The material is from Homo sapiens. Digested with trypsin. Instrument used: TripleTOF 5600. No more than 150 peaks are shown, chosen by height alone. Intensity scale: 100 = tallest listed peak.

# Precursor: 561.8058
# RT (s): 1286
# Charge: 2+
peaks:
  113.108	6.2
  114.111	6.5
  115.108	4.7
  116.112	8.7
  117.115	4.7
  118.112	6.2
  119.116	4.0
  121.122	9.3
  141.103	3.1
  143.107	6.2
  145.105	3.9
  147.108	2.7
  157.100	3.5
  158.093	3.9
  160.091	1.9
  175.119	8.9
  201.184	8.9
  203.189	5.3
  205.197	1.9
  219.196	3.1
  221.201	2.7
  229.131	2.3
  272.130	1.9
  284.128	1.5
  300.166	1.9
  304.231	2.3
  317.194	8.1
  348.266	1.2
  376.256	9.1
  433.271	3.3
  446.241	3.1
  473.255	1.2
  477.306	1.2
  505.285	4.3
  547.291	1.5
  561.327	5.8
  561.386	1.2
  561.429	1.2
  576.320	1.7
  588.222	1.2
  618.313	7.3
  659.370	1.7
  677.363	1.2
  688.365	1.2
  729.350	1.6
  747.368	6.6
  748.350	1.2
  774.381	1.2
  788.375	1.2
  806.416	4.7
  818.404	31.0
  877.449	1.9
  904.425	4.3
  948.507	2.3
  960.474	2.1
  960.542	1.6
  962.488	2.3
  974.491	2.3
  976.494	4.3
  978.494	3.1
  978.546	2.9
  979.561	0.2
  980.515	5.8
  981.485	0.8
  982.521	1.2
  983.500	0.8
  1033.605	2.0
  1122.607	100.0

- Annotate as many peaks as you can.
  1122.607,parent
121.122,reporter
376.256,b1
175.119,y1
116.112,reporter
317.194,y3
618.313,y6
747.368,y7
114.111,reporter
118.112,reporter
113.108,reporter
115.108,reporter
117.115,reporter
806.416,b5
505.285,b2
119.116,reporter
158.093,y1-NH3
446.241,y4
229.131,y2-NH3
948.507,b7
877.449,b6
300.166,y3-NH3
659.370,b4-H2O
576.320,b3
729.350,y7-H2O
547.291,y5
477.306,a2

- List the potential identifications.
  [iTRAQ8plex]-AEATEAAR [secure]

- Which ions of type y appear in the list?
  y1, y3, y4, y5, y6 and y7.

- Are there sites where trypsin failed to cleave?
  None present.

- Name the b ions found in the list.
  b1, b2, b3, b5, b6 and b7.

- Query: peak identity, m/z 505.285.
  That peak, m/z 505.285, is b2: the first 2 residues (AE), charge 1+.